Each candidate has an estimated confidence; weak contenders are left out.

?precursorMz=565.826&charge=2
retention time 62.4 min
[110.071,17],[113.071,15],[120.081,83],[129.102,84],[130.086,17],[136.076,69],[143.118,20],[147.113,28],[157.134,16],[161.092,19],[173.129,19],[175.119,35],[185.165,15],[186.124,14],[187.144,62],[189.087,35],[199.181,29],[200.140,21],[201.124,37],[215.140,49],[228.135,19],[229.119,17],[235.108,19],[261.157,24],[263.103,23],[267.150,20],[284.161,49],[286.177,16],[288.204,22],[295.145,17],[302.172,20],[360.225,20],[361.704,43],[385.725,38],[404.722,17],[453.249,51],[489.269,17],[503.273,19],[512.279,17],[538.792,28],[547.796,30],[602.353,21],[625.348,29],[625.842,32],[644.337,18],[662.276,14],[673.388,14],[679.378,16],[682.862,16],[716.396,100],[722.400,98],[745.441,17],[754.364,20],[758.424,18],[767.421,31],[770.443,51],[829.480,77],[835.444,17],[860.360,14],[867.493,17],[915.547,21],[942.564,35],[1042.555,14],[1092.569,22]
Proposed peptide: TSLINLEVGGK [near certain, 99%]
Elemental formula: C49H87N13O17; Calculated monoisotopic mass: 1129.6343 Da; Bonds covered: 8 of 10; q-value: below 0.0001; Source protein: Condensin complex subunit 1 (Ncapd2, A0A9J7GFE8); Species: Cricetulus griseus; Observed mass: 1129.637 Da
Matched peaks: y1 (147.113), y3 (261.157), y4 (360.225), y5 (489.269), y6 (602.353), y7 (716.396), y8 (829.480), y9 (942.564), b2 (189.087), b3 (302.172), y1-H2O (129.102), y1-NH3 (130.086), y2-H2O (186.124), b3-H2O (284.161), a2 (161.092)

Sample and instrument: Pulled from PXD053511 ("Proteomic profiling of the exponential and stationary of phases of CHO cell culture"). organism=Cricetulus griseus. Proteins were subjected to digestion with trypsin. Fragmentation by HCD; spectra measured on Orbitrap Eclipse.